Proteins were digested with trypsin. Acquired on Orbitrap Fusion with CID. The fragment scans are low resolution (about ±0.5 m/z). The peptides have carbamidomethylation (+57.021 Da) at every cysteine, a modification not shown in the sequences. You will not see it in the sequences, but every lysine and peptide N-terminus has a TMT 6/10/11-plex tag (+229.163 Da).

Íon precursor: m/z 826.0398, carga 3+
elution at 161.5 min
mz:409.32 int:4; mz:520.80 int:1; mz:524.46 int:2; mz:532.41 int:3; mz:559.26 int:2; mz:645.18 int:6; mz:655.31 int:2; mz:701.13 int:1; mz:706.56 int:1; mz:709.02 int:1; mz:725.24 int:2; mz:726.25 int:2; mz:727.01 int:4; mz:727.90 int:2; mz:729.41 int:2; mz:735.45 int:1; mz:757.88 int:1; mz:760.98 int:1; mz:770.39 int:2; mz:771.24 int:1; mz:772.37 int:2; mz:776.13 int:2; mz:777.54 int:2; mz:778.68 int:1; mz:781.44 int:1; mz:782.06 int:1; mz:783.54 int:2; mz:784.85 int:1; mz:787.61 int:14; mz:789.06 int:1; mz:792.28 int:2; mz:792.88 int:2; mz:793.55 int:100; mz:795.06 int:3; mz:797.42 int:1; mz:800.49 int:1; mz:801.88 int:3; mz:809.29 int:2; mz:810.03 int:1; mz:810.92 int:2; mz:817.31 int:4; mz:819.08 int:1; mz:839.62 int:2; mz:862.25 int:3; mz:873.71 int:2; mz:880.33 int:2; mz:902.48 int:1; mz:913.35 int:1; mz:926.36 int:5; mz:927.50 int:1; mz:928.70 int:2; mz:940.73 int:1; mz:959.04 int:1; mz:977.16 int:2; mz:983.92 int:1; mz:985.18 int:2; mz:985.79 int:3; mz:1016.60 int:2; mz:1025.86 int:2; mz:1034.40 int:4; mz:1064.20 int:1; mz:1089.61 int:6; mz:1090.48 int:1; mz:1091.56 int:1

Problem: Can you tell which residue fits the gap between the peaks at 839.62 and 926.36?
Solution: Observed 86.74, residue mass 87.03, matched to serine (S).

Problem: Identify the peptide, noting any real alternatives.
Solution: {"SIEFGQES[Phospho]PEHSLAMDFSR": "secure, 98%"}

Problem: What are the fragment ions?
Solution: y3 +FSR (409.32), y7 (839.62), y8 +S (926.36), y9^2+ +H (532.41), b11^2+ (776.13), b8-H3PO4 (1089.61), b11-H3PO4^2+ (727.01), b12-H3PO4^2+ (770.39), b16-H3PO4^2+ (985.79), y8 isotope (927.50), b8-H3PO4 isotope (1090.48)

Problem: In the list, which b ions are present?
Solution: b11.